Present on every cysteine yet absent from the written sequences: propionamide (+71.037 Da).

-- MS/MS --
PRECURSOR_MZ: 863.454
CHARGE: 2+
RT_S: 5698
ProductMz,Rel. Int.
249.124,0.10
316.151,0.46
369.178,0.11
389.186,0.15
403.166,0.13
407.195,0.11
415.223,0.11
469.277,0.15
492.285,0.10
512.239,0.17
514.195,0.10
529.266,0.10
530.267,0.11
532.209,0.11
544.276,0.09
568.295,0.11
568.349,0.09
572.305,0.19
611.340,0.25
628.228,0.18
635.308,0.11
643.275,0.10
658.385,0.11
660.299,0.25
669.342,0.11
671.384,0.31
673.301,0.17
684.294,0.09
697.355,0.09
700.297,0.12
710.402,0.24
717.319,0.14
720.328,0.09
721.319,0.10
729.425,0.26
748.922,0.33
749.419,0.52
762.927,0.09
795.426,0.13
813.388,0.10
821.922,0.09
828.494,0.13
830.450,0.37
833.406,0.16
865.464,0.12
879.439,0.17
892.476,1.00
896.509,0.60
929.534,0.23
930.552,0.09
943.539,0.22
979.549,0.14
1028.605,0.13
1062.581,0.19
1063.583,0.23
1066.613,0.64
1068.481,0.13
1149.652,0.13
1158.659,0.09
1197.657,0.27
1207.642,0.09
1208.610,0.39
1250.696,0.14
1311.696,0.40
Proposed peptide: SDLVNMGISVVSYTLK (99%)
PTMs: none | Formula: C76H128N18O25S | Cleavages seen: 8 of 15 | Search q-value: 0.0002 | Protein match: Flotillin-1 (FLOT1, O75955) | Residues: 137-152 | Peptide ends: one end was not made by the enzyme | Residues the ladder does not order: S1-L3, S9-V10, S12-K16
Annotated peaks:
m/z 316.151: b3
m/z 389.186: internal-MGIS
m/z 415.223: b4
m/z 512.239: b5-17
m/z 529.266: b5
m/z 611.340: y5
m/z 643.275: b6-17
m/z 660.299: b6
m/z 700.297: b7-17
m/z 710.402: y6
m/z 717.319: b7
m/z 813.388: b8-17
m/z 896.509: y8
m/z 1066.613: y10
m/z 1197.657: y11
m/z 1311.696: y12

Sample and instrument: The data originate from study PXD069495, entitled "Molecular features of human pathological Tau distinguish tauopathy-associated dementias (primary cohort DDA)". Source organism: Homo sapiens. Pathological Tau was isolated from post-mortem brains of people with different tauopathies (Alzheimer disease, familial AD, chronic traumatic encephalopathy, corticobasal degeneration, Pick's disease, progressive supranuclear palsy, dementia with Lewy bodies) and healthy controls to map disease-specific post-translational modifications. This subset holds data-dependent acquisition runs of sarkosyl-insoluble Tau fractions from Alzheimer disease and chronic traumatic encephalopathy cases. Peptides were produced with trypsin as the protease. Spectrometer: timsTOF Pro.